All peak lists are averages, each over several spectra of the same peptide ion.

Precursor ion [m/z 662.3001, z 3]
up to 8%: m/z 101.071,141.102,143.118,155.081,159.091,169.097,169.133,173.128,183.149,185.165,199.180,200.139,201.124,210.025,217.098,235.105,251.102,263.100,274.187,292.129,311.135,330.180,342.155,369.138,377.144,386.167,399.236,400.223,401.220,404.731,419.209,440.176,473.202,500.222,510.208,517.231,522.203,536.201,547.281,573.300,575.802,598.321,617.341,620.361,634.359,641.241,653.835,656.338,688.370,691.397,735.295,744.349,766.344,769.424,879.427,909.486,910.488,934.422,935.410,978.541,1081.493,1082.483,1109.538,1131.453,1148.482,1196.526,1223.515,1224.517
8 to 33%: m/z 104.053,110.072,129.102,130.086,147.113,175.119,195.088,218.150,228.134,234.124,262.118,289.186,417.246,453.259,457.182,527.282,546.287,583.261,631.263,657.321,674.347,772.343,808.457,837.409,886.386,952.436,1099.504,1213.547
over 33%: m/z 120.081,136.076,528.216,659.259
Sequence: HGFDAMINFDYQEQAAK - 0.99
Calculated monoisotopic mass: 1983.8785 Da
Share of listed intensity explained: 76%
Bond coverage: 15 of 16
Taxon: Escherichia coli
Residues the ladder does not order: H1-G2
Ions assigned: 101.071 [Imm-Q] | 104.053 [Imm-M] | 110.072 [Imm-H] | 120.081 [Imm-F] | 129.102 [y1-H2O] | 130.086 [y1-NH3] | 136.076 [Imm-Y] | 147.113 [y1] | 195.088 [b2] | 200.139 [y2-H2O] | 201.124 [y2-NH3] | 218.150 [y2] | 228.134 [internal-IN] | 234.124 [internal-NF-CO] | 235.105 [internal-FD-CO] | 262.118 [internal-NF] | 263.100 [internal-FD] | 289.186 [y3] | 292.129 [internal-YQ] | 342.155 [b3] | 377.144 [internal-NFD] | 386.167 [internal-QEQ] | 399.236 [y4-H2O] | 400.223 [y4-NH3] | 417.246 [y4] | 419.209 [y7^2] | 457.182 [b4] | 500.222 [a5] | 510.208 [b5-H2O] | 517.231 [b9^2] | 528.216 [b5] | 536.201 [internal-DYQE] | 546.287 [y5] | 631.263 [a6] | 656.338 [y6-H2O] | 657.321 [y6-NH3] | 659.259 [b6] | 674.347 [y6] | 744.349 [a7] | 772.343 [b7] | 837.409 [y7] | 886.386 [b8] | 934.422 [y8-H2O] | 935.410 [y8-NH3] | 952.436 [y8] | 1081.493 [y9-H2O] | 1082.483 [y9-NH3] | 1099.504 [y9] | 1131.453 [b10-NH3] | 1148.482 [b10] | 1196.526 [y10-NH3] | 1213.547 [y10]

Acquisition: Source species: Escherichia coli. Note that fragmentation was by HCD.